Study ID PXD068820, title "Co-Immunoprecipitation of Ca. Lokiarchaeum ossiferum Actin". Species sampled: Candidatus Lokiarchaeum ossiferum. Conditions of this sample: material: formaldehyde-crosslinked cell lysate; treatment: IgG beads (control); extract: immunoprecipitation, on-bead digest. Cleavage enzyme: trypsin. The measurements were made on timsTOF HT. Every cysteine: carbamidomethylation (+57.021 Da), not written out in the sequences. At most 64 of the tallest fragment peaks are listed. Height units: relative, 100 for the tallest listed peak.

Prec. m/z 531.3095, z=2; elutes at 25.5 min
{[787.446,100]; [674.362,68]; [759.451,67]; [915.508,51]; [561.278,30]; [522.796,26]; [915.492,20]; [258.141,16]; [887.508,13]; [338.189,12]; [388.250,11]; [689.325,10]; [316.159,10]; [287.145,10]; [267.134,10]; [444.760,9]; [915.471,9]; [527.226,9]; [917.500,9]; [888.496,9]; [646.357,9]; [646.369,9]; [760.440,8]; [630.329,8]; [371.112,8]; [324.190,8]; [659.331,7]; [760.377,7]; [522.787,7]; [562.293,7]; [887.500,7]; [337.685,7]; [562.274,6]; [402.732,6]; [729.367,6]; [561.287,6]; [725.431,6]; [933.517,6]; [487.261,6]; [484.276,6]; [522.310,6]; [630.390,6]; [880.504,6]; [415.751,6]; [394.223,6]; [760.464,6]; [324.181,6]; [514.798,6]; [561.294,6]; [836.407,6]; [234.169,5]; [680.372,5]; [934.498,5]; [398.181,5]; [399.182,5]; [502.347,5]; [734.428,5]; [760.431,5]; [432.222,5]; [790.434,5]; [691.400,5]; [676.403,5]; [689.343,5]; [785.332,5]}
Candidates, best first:
1. FRQELLQK (80%)
Observed mass: 1060.604 Da
Assigned peaks:
258.141  y2-NH3
287.145  b2-NH3
337.685  b5++
388.250  y3
394.223  b6++
484.276  internal QELL
522.310  precursor-H2O++
522.796  precursor-NH3++
561.278  b4
630.390  y5
646.369  a5
674.362  b5
759.451  a6
787.446  b6
887.508  a7
915.508  b7